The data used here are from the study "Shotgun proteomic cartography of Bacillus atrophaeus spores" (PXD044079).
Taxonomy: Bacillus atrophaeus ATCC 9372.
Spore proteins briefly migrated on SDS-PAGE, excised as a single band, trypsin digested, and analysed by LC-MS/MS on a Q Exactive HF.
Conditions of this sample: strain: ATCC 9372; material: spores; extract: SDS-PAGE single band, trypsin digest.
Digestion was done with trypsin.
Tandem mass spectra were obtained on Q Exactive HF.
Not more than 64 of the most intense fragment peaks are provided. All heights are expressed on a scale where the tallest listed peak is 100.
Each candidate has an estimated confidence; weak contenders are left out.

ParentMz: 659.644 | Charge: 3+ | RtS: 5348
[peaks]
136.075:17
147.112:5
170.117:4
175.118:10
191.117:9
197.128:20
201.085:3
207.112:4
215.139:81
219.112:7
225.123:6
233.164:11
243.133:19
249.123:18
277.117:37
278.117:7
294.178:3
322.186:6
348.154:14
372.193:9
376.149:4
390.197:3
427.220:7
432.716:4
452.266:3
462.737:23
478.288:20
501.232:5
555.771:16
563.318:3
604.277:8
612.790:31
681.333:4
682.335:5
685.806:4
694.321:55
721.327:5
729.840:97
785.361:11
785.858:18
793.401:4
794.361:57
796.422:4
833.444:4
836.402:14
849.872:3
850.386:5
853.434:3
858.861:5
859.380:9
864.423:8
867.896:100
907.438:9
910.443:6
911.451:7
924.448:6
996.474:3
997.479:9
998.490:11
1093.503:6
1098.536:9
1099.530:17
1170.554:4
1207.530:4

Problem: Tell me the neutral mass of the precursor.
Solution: 1975.910 Da, where the mass equals 3 times (m/z − 1.00728).

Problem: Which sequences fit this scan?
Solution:
1) EIFEAYNGEAPYDRFR	99%

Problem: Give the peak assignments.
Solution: 136.075: immonium Y, 175.118: y1, 201.085: internal EA, 215.139: a2, 225.123: b2-18, 243.133: b2, 249.123: internal FE-28, 277.117: internal FE, 322.186: y2, 348.154: internal FEA, 372.193: b3-18, 376.149: internal PYD, 390.197: b3, 427.220: y6(2+), 462.737: y7(2+), 478.288: y3, 501.232: b4-18, 555.771: y9(2+), 604.277: y10-17(2+), 612.790: y10(2+), 685.806: y11-17(2+), 694.321: y11(2+), 721.327: y12-17(2+), 729.840: y12(2+), 785.361: y13-18(2+), 785.858: y13-18(2+) isotope, 794.361: y13(2+), 836.402: y6-17, 853.434: y6, 859.380: y14-17(2+), 867.896: y14(2+), 907.438: y7-17, 1093.503: y9-17

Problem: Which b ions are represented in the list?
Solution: b2 and b3.

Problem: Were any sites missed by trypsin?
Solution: The peptide has 1, after R14.

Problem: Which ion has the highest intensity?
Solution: The peak at m/z 867.896 comes from y14(2+), that is, the last 14 residues (FEAYNGEAPYDRFR), charge 2+.

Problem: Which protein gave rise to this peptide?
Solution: Aminotransferase (BATR1942_02230, A0ABM5LUG0), residues 293 to 308.